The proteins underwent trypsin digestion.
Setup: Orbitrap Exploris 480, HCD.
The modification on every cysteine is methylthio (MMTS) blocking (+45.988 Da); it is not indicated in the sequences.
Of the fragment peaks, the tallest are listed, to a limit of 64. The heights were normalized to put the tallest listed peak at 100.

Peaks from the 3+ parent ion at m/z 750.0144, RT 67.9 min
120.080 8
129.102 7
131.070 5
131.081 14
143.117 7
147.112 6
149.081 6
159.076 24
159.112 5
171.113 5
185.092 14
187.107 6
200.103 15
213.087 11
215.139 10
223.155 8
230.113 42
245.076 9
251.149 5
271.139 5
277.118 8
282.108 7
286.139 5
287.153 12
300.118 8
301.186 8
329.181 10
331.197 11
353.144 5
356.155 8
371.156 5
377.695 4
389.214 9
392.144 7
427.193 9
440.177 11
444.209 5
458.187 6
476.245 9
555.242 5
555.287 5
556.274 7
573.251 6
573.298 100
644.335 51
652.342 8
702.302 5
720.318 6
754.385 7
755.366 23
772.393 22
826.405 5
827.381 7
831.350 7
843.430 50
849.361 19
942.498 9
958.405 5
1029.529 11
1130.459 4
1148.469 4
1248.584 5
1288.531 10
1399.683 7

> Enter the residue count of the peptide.
A total of 23 residues.

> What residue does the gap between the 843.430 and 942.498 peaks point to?
Observed 99.068, residue mass 99.068, matched to valine (V).

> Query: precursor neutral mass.
Evaluating 3 × (m/z − 1.00728) gives 2247.021 Da.

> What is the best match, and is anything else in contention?
#1 SAAVDEFEPDSASVAQAPSGNAK (99%)

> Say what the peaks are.
120.080  imm(F)
129.102  y1-H2O
131.081  a2
143.117  int. AV-CO
147.112  y1
159.076  b2
159.112  int. SV-CO
171.113  int. AV
185.092  int. PS
187.107  int. SV
200.103  int. AQ
213.087  int. PD
230.113  b3
245.076  int. DE
271.139  int. AQA
277.118  int. EF
282.108  int. PDS-H2O
286.139  int. AVD
287.153  y6^2+
300.118  int. PDS
301.186  a4
329.181  b4
356.155  int. PSGN
371.156  int. PDSA
377.695  y8-H2O^2+
389.214  y4
392.144  int. DEF
427.193  int. PSGNA
444.209  b5
458.187  int. PDSAS
476.245  y5
555.242  b6-H2O
555.287  y6-H2O
556.274  y6-NH3
573.251  b6
573.298  y6
644.335  y7
702.302  b7-H2O
720.318  b7
754.385  y8-H2O
755.366  y8-NH3
772.393  y8
826.405  y9-NH3
831.350  b8-H2O
843.430  y9
849.361  b8
942.498  y10
1029.529  y11
1130.459  b11-H2O
1148.469  b11
1288.531  b13-H2O
1399.683  y15